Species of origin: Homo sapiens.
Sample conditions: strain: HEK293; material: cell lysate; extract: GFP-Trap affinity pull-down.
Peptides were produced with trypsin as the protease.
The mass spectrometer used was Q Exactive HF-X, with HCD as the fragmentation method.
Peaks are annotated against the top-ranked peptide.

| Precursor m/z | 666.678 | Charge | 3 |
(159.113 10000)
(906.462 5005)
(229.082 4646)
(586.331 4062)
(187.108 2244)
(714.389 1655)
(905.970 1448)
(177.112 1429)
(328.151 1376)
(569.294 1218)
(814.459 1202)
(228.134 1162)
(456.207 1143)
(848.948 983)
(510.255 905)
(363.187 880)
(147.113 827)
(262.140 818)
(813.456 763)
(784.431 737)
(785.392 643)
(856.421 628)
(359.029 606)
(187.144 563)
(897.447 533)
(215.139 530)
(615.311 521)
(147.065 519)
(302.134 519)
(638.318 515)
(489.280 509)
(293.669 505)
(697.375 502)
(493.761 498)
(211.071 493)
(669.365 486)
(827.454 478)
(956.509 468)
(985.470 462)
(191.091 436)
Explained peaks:
* 147.113 = y(1)
* 159.113 = a(2)
* 187.108 = b(2)
* 187.144 = int. TL-CO
* 215.139 = int. TL
* 262.140 = y(2)
* 302.134 = b(3)
* 363.187 = y(3)
* 510.255 = y(4)
* 638.318 = y(5)
* 784.431 = y(13)^2
* 848.948 = y(14)^2
* 856.421 = y(7)
* 906.462 = y(15)^2
* 985.470 = y(8)
Call: SVDETLRLVQ(+0.98)AFQFTDK [0.98]
Calculated monoisotopic mass: 1997.0106 Da | Protein match: Peroxiredoxin-1 (PRDX1, Q06830) | Stretches of unproven order: S1-V2, T5-V9, A11-F12